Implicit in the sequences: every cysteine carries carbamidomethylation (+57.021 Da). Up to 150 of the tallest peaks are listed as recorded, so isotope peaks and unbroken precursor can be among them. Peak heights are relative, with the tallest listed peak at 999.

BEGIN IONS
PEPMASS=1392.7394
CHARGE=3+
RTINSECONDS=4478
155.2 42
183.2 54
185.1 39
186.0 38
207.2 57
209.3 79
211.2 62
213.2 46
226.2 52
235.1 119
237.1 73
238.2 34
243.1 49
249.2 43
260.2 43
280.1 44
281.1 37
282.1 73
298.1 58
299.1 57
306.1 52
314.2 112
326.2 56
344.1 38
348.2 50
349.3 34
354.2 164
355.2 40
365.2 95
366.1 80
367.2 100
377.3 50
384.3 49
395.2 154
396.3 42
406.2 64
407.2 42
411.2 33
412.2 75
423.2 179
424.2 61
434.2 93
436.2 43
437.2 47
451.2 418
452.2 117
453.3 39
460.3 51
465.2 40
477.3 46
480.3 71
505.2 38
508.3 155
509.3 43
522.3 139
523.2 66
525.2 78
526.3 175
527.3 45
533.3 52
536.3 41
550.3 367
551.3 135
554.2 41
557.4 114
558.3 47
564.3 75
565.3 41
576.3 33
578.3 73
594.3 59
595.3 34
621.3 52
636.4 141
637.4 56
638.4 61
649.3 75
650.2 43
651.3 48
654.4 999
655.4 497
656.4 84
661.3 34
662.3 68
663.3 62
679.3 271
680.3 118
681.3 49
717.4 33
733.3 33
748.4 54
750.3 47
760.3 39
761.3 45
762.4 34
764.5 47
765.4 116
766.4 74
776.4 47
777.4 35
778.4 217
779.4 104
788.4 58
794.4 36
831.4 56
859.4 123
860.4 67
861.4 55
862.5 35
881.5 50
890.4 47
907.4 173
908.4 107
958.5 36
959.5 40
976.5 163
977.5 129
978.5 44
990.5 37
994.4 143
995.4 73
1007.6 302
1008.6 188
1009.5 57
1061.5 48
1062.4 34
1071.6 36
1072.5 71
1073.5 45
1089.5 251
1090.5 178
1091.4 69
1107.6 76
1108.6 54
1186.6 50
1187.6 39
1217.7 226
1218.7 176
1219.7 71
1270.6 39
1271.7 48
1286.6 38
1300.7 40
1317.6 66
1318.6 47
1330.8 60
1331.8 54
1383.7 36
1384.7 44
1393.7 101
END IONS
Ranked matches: {"NAQHVEVESIPLPDMPHAPSNILIQDIPLPGAQPPSILK": "probable"}
PTMs: none
Chemical formula: C188H303N49O56S
Error: -3.0 ppm
Matched intensity: 51%
Backbone bonds with an ion: 16 of 38
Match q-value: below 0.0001
Protein: WW domain-binding protein 11 (WBP11, Q9Y2W2)
Organism: Homo sapiens
Annotated peaks: 654.4: y6; 655.4: y6 M+1; 451.2: b4; 550.3: b5; 1007.6: y10; 679.3: b6; 1089.5: b10-H2O; 1217.7: y12; 778.4: b7; 1008.6: y10 M+1; 423.2: a4; 1218.7: y12 M+1; 907.4: b8; 976.5: b9-H2O; 994.4: b9; 636.4: y6-H2O; 522.3: a5; 551.3: b5 M+1; 680.3: b6 M+1; 452.2: b4 M+1; 765.4: y7-NH3 or b14^2; 557.4: y5; 314.2: b3; 908.4: b8 M+1; 779.4: b7 M+1; 434.2: b4-NH3; 1107.6: b10; 995.4: b9 M+1; 662.3: b6-NH3; 1317.6: b12; 1330.8: y13; 1331.8: y13 M+1; 1108.6: b10 M+1; 460.3: y4; 1186.6: b11-H2O; 558.3: y5 M+1; 764.5: y7-H2O; 1318.6: b12 M+1; 890.4: b8-NH3; 761.3: b7-NH3; 260.2: y2; 661.3: b6-H2O

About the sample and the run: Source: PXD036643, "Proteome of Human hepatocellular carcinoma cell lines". The sample was prepared from Homo sapiens. The sample: run type: fraction series; strain: HCCLM3; material: cultured cells; health: hepatocellular carcinoma; medium: DMEM with 10% fetal bovine serum; extract: whole-cell lysate tryptic peptides, high-pH reversed-phase fractionated; fraction: 1. Digestion was done with trypsin. Fragmentation by HCD; spectra measured on Q Exactive HF. Expect fragment mass errors of up to 0.5 m/z.